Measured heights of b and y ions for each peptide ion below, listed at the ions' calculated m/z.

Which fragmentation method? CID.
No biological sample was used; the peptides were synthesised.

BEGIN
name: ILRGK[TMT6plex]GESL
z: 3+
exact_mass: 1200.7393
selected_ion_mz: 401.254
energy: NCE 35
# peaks
132.102 : 600 "y1"
219.134 : 1300 "y2"
227.175 : 400 "b2"
348.177 : 300 "y3"
381.732 : 200 "y5^2"
383.277 : 1000 "b3"
410.242 : 200 "y6^2"
427.792 : 300 "b6^2"
488.293 : 4299 "y7^2"
492.314 : 7797 "b7^2"
535.830 : 9999 "b8^2"
544.835 : 4099 "y8^2"
END

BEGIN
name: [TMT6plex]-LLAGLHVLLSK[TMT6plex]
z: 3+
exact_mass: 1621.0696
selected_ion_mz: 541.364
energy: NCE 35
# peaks
343.254 : 200 "b1"
376.276 : 2700 "y1"
394.776 : 100 "y5^2"
417.774 : 8398 "b6^2"
456.338 : 3000 "b2"
463.308 : 4799 "y2"
467.308 : 9999 "b7^2"
519.847 : 1000 "y7^2"
523.850 : 5698 "b8^2"
527.375 : 1500 "b3"
576.392 : 3601 "y3"
580.392 : 3000 "b9^2"
584.397 : 200 "b4"
623.908 : 1700 "b10^2"
640.419 : 200 "y10^2"
689.476 : 4099 "y4"
697.481 : 1400 "b5"
788.544 : 1000 "y5"
834.540 : 300 "b6"
925.603 : 200 "y6"
END

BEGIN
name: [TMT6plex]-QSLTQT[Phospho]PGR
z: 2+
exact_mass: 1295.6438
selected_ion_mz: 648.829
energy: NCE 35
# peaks
255.607 : 100 "y4^2"
329.193 : 9999 "y3"
358.229 : 800 "b1"
370.160 : 200 "y6^2"
426.702 : 200 "y7^2"
445.261 : 500 "b2"
470.218 : 200 "y8^2"
510.207 : 300 "y4"
558.345 : 1200 "b3"
638.266 : 400 "y5"
659.393 : 500 "b4"
739.313 : 300 "y6"
787.451 : 900 "b5"
852.398 : 900 "y7"
939.430 : 600 "y8"
968.465 : 300 "b6"
1122.539 : 600 "b8"
END

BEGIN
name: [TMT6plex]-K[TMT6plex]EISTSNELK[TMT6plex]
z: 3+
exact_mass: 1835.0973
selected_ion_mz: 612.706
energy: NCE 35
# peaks
188.642 : 100 "y1^2"
294.218 : 500 "b1^2"
309.705 : 200 "y3^2"
358.739 : 5297 "b2^2"
366.726 : 100 "y4^2"
376.276 : 5200 "y1"
410.242 : 200 "y5^2"
415.281 : 3601 "b3^2"
458.797 : 3000 "b4^2"
460.766 : 200 "y6^2"
489.360 : 5097 "y2"
504.282 : 600 "y7^2"
509.321 : 2800 "b5^2"
552.837 : 4299 "b6^2"
560.824 : 1100 "y8^2"
587.428 : 1700 "b1"
618.402 : 1000 "y3"
674.380 : 9999 "b8^2"
716.471 : 1100 "b2"
730.922 : 2400 "b9^2"
732.445 : 2400 "y4"
819.477 : 2099 "y5"
829.555 : 500 "b3"
916.587 : 400 "b4"
920.525 : 1200 "y6"
1007.557 : 1800 "y7"
1017.634 : 1200 "b5"
1104.667 : 200 "b6"
1120.641 : 800 "y8"
1218.709 : 100 "b7"
1249.684 : 300 "y9"
1347.752 : 200 "b8"
1460.836 : 100 "b9"
END

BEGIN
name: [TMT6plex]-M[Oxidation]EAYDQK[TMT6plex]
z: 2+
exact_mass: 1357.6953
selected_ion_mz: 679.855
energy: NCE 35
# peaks
376.276 : 900 "y1"
377.206 : 700 "b1"
504.334 : 9999 "y2"
506.248 : 900 "b2"
577.285 : 600 "b3"
619.361 : 1800 "y3"
740.349 : 500 "b4"
782.425 : 700 "y4"
853.462 : 1600 "y5"
855.376 : 6098 "b5"
982.504 : 700 "y6"
983.434 : 700 "b6"
END

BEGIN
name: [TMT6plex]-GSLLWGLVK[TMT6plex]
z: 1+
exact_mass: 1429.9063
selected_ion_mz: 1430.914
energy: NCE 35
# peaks
475.344 : 800 "y2"
487.308 : 1400 "b3"
588.428 : 600 "y3"
600.392 : 3401 "b4"
645.450 : 3000 "y4"
786.471 : 3501 "b5"
831.529 : 3501 "y5"
843.493 : 6401 "b6"
944.613 : 1800 "y6"
956.577 : 9501 "b7"
1055.645 : 9999 "b8"
1057.697 : 900 "y7"
1144.729 : 1200 "y8"
END

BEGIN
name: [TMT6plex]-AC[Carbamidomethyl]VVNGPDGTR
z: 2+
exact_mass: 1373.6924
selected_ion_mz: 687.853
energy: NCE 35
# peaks
273.138 : 700 "y5^2"
301.207 : 1400 "b1"
301.648 : 200 "y6^2"
333.188 : 7900 "y3"
358.670 : 100 "y7^2"
448.215 : 100 "y4"
457.738 : 200 "y9^2"
461.238 : 1600 "b2"
537.753 : 100 "y10^2"
545.268 : 600 "y5"
560.306 : 2500 "b3"
602.289 : 1400 "y6"
659.375 : 3798 "b4"
716.332 : 1000 "y7"
773.418 : 3000 "b5"
815.401 : 1800 "y8"
830.439 : 1500 "b6"
914.469 : 800 "y9"
927.492 : 200 "b7"
1042.519 : 9999 "b8"
1074.500 : 1600 "y10"
1099.540 : 300 "b9"
1200.588 : 700 "b10"
END